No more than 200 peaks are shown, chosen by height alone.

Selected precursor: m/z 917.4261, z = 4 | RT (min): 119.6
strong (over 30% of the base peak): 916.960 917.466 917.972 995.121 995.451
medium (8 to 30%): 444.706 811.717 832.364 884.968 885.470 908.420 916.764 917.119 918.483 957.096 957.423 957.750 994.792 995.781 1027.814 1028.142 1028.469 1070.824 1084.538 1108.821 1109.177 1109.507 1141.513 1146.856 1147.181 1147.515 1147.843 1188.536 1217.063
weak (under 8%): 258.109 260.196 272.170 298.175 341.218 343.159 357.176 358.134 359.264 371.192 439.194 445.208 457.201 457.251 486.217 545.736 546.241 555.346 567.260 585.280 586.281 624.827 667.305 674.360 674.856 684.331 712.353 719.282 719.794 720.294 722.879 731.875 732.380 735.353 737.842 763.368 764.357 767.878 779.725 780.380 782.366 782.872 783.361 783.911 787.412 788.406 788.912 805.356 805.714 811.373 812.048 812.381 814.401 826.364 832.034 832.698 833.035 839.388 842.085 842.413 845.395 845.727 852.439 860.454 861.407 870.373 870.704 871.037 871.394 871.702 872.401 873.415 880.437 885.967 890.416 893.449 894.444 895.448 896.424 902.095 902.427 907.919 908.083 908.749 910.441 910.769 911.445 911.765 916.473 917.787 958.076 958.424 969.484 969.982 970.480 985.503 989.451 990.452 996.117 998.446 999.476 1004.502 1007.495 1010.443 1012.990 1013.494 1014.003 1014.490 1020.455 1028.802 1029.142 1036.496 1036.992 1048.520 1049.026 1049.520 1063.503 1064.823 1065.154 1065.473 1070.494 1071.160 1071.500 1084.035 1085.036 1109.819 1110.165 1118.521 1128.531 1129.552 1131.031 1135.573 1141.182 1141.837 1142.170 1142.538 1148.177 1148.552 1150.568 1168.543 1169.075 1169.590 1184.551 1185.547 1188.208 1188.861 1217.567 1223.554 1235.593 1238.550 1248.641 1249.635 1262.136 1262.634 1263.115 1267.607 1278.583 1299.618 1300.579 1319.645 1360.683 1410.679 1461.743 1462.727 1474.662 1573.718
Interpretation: NLNDQVLFIDQGNRPLFEDMTDSDC(+57.02)RDNAPR with an M+1 precursor (0.90)
Modifications: carbamidomethylation on C25; Molecular formula: C152H237N47O55S2; Calculated mass: 3664.6635 Da; Share of listed intensity explained: 39%; Bond coverage: 16 of 30; Source protein: Interleukin-18 (IL18, Q14116); Residues whose order the peaks leave open: Q11-R14, P15-D19, M20-D22, S23-D24, C25-D27, N28-A29, P30-R31
Explained peaks: 272.170 y2, 457.251 y4, 444.706 y7(2+), 545.736 y9(2+), 719.282 y12(2+), 832.034 y21(3+), 870.373 y22(3+), 908.083 y23(3+), 957.096 y24(3+), 994.792 y25(3+), 1027.814 y26(3+), 1108.821 y28(3+), 1146.856 y29(3+), 1184.551 y30(3+), 457.201 b4, 684.331 b6, 814.401 b14(2+), 1070.494 b27(3+), 871.394 y7-17, 1238.550 y21-18(2+), 439.194 b4-18, 567.260 b5-18, 667.305 b6-17, 780.380 b7-17, 1048.520 b18-18(2+), 1049.026 b18-17(2+), 341.218 internal QVL, 343.159 internal LND, 357.176 internal IDQ, 358.134 internal NDQ, 445.208 y7(2+) M+1, 546.241 y9(2+) M+1, 832.364 y21(3+) M+1, 832.698 y21(3+) M+2, 833.035 y21(3+) M+3, 870.704 y22(3+) M+1, 871.037 y22(3+) M+2, 872.401 y7-17 M+1, 908.420 y23(3+) M+1, 908.749 y23(3+) M+2, 957.423 y24(3+) M+1, 957.750 y24(3+) M+2, 958.076 y24(3+) M+3, 995.121 y25(3+) M+1, 995.451 y25(3+) M+2, 995.781 y25(3+) M+3, 1028.142 y26(3+) M+1, 1028.469 y26(3+) M+2, 1028.802 y26(3+) M+3, 1049.520 b18-17(2+) M+1, 1070.824 b27(3+) M+1, 1071.160 b27(3+) M+2, 1071.500 b27(3+) M+3, 1147.181 y29(3+) M+1, 1147.515 y29(3+) M+2, 1147.843 y29(3+) M+3

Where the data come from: Sample source (organism): Homo sapiens. Experimental condition: material: colon mucosal biopsy (sigmoid colon); clinical group: healthy; treatment: snap frozen; time: 0 min before stabilization; method: label-free nanoLC-MS/MS, Q Exactive Plus, positive HCD. Peptides were produced with trypsin as the protease. Fragmentation was done with HCD.